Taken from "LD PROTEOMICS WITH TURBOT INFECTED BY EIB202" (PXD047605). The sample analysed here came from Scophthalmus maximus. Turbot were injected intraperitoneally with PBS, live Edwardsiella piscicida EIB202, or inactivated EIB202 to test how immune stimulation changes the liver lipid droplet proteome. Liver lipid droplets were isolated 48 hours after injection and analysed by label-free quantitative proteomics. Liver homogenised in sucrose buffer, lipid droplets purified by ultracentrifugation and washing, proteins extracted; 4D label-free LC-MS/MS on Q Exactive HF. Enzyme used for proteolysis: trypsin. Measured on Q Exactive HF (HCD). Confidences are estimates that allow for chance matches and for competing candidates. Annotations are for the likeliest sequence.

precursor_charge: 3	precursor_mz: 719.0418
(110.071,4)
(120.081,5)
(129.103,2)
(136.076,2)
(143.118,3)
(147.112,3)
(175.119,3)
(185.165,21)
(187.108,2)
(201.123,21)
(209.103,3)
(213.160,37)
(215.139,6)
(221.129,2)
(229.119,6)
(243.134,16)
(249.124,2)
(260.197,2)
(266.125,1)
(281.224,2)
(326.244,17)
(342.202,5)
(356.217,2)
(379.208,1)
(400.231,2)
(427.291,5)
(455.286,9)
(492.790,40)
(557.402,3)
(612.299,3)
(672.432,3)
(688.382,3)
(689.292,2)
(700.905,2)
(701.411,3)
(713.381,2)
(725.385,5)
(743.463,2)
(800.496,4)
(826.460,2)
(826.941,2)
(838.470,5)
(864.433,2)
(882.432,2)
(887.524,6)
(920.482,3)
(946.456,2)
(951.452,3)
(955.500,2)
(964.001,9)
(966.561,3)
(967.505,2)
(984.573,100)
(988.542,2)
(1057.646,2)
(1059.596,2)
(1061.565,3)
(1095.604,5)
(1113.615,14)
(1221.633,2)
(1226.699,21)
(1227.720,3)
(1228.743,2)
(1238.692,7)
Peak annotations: 110.07 = immonium H; 120.08 = immonium F; 129.10 = y1-18; 136.08 = immonium Y; 147.11 = y1; 201.12 = a2; 229.12 = b2; 688.38 = y12^2; 826.46 = y14^2; 838.47 = y7; 920.48 = y16^2; 955.50 = y17-17^2; 964.00 = y17^2; 1238.69 = y11
Top hit: DLSGMYIHPVGFEVLVNHK, strong
Modified residues: none
Formula: C99H151N25O27S
Monoisotopic mass: 2154.0932 Da
Intensity explained: 16%
Residues the ladder does not order: D1-L2, G4-M5, Y6-I7, P9-F12, E13-H18
Another precursor seems to contribute: LVLEPSGADIALLK (2+), giving 213.16 = b2; 260.20 = y2; 326.24 = b3; 455.29 = b4; 557.40 = y5; 672.43 = y6; 743.46 = y7; 887.52 = y9; 984.57 = y10; 1113.62 = y11; 1226.70 = y12